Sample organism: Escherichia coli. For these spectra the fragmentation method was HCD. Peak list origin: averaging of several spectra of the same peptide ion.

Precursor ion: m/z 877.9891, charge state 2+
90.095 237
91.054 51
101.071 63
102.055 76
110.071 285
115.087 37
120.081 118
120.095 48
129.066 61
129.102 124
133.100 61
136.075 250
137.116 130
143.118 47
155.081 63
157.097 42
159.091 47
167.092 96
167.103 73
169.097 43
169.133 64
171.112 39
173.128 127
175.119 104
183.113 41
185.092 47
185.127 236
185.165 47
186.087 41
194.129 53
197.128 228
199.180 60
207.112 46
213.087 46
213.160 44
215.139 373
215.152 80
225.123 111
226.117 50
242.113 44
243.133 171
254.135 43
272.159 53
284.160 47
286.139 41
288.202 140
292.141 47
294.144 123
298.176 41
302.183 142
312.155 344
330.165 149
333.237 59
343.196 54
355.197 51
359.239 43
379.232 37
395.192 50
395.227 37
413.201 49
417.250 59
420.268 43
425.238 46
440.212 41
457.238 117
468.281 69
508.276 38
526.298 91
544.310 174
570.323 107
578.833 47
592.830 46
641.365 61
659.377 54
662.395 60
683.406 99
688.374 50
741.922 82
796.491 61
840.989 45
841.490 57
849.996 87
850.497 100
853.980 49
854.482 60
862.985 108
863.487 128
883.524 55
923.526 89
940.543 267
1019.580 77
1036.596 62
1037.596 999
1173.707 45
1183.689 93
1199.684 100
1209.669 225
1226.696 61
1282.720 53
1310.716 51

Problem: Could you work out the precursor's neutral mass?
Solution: The value is 1753.964 Da, the product of (m/z − 1.00728) and 2.

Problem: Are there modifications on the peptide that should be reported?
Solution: Yes - oxidation on M5 and a heavy SILAC label on R16.

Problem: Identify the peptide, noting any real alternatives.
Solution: EISLM[Oxidation]KPGSLLINASR[Label:13C(6)15N(4)] [firm]

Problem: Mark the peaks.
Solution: a1 102.055, y1 185.127, a2 215.139, b2-18 225.123, PGS internal 242.113, b2 243.133, y2 272.159, b3-18 312.155, b3 330.165, y3 343.196, PGSL internal 355.197, b4-18 425.238, y4-17 440.212, y4 457.238, PGSLL internal 468.281, y5 570.323, b12-17^2+ 641.365, y6 683.406, y7 796.491, y8 883.524, y9 940.543, y10-18 1019.580, y10 1037.596

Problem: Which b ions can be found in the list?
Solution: b2 and b3.

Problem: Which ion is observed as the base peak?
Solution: mz=1037.596; ion=y10; description=the last 10 residues (PGSLLINASR), charge 1+

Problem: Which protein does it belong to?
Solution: D-3-phosphoglycerate dehydrogenase (serA, P0A9T0), residues 225 to 240.